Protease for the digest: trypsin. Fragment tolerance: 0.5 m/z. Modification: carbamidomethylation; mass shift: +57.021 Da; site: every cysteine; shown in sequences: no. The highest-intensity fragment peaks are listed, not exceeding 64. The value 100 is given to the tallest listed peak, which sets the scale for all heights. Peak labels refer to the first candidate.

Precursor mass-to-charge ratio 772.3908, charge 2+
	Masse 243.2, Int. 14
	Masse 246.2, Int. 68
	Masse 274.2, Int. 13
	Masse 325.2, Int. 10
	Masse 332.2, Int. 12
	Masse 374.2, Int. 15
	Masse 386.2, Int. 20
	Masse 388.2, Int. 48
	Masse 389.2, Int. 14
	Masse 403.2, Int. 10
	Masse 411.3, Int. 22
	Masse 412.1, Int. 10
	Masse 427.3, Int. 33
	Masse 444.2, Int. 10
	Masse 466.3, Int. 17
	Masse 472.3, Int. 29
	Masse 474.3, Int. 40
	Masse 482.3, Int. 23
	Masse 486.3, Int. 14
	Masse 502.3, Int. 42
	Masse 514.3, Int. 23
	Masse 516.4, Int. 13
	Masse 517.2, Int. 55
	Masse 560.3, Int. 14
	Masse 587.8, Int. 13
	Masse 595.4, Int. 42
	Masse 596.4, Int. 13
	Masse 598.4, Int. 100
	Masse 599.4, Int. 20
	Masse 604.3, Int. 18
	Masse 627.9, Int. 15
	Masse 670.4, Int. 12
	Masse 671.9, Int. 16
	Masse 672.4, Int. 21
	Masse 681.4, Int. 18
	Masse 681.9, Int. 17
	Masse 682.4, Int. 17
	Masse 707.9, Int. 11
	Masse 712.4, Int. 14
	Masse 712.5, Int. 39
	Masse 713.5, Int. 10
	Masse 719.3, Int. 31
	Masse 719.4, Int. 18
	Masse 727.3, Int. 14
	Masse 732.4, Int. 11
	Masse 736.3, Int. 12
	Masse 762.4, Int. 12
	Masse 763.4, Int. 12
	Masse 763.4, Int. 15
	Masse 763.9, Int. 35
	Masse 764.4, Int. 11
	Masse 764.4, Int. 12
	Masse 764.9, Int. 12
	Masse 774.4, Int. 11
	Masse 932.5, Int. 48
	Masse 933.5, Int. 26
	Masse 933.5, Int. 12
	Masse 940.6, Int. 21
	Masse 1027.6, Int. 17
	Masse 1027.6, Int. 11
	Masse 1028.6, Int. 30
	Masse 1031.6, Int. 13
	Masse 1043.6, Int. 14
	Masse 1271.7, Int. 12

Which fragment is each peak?
598.4 y6+, 712.5 y7+ +N, 940.6 y9+ +DL, 1027.6 y10+ +S, 514.3 y10++, 274.2 b2+ +CI, 517.2 b4+ +NE, 604.3 b5+ +S, 719.3 b6+ +D, 1043.6 b9+ +LNP, 243.2 y2-NH3+, 246.2 a2+, 388.2 b3+ or y4+, 763.4 precursor-H2O++, 599.4 y6+ M+1, 713.5 y7+ M+1

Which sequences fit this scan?
CINESDLNPLAGLK
Assignment confidence: 99%

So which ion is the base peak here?
It is y6+ at m/z 598.4: the last 6 residues (PLAGLK), charge 1+.

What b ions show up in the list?
b2, b4, b5, b6 and b9.